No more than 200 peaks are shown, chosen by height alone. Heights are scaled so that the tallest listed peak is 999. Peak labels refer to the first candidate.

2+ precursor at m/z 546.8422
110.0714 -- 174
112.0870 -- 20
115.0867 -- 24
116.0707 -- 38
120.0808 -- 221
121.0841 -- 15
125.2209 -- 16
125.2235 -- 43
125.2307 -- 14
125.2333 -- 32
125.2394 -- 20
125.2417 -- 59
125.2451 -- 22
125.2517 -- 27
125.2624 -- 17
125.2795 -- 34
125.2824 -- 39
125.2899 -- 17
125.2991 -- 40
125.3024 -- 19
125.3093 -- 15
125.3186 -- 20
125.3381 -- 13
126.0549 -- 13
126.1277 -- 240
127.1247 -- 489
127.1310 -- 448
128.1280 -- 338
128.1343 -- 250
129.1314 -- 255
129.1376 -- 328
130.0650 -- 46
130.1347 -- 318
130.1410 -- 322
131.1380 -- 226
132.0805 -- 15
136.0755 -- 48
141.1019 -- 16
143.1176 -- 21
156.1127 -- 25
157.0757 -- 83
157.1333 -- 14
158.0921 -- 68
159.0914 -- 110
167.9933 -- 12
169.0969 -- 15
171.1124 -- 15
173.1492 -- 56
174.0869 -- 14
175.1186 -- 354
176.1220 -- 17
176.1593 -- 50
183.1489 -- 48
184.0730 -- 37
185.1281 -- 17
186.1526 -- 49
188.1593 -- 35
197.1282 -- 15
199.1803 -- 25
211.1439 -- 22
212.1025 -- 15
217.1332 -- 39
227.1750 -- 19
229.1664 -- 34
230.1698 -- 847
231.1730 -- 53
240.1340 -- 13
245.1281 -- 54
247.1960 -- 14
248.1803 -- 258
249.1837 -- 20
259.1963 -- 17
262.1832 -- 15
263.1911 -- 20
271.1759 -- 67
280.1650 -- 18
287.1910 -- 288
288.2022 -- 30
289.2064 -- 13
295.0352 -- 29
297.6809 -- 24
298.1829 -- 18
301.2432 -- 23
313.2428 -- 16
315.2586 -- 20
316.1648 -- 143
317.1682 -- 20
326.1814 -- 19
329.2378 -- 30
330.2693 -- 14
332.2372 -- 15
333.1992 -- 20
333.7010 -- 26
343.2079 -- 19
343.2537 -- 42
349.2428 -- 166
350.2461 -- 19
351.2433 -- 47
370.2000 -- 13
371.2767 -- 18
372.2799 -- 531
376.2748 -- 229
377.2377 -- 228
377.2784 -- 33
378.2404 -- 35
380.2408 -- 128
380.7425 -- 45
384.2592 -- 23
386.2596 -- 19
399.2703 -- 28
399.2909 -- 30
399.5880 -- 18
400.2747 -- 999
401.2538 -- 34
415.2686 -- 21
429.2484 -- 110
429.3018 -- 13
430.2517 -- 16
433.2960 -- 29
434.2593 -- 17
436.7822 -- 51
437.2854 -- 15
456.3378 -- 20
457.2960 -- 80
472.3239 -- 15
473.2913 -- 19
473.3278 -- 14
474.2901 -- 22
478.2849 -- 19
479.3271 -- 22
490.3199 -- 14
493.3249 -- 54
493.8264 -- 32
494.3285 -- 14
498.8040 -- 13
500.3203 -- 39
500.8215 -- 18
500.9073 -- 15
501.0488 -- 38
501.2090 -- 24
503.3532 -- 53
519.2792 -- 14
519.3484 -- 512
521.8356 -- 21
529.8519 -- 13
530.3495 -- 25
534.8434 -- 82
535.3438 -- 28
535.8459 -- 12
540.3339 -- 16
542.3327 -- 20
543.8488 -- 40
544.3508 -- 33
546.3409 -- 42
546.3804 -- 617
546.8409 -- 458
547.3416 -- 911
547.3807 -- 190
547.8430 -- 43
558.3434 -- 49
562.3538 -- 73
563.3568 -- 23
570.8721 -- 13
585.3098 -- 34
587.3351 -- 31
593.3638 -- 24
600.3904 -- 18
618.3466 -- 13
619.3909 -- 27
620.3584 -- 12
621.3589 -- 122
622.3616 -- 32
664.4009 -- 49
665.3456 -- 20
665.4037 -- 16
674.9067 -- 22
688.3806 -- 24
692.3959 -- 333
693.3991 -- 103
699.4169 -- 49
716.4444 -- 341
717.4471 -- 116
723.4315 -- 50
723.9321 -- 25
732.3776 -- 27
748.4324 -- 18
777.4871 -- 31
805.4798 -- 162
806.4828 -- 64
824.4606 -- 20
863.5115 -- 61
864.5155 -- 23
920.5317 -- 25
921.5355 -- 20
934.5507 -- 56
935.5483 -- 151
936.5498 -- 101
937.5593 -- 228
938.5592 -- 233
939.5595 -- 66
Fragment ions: 230.1698: intact tag, 127.1247: reporter, 546.8409: parent 2+, 127.1310: reporter, 175.1186: y1, 716.4444: y6, 128.1280: reporter, 692.3959: b4, 129.1376: reporter, 130.1410: reporter, 130.1347: reporter, 129.1314: reporter, 128.1343: reporter, 126.1277: reporter, 377.2377: b1, 131.1380: reporter, 120.0808: Imm-F, 349.2428: a1, 805.4798: b5, 316.1648: int PFA, 621.3589: b3, 717.4471: y6 iso1, 429.2484: int PFAL, 693.3991: b4 iso1, 158.0921: y1-NH3, 271.1759: y2-NH3, 806.4828: b5 iso1, 231.1730: intact tag iso1, 664.4009: a4, 699.4169: y6-NH3, 378.2404: b1 iso1, 622.3616: b3 iso1, 777.4871: a5, 288.2022: y2, 619.3909: y5, 593.3638: a3, 384.2592: y3-NH3, 474.2901: b2, 112.0870: Imm-R-NH3, 542.3327: int PFALI, 317.1682: int PFA iso1, 350.2461: a1 iso1, 176.1220: y1 iso1, 665.4037: a4 iso1, 430.2517: int PFAL iso1, 472.3239: y4, 121.0841: Imm-F iso1, 289.2064: y2 iso1
Top candidate: (+229.16)-FPFALIR
Chance of being right: 0.98
Also possible: n/a
Mods: a TMT 6/10/11-plex tag on the N-terminus; Mass error: +0.4 ppm; Bond coverage: 6 of 6; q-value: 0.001; Measured neutral mass: 1091.670 Da; Residues the ladder does not order: none

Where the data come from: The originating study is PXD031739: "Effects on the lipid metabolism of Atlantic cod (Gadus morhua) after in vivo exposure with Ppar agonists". The sample was taken from Gadus morhua. Experimental condition: material: liver. Proteolytic enzyme: trypsin. The instrument was Q Exactive, and the fragmentation method was HCD.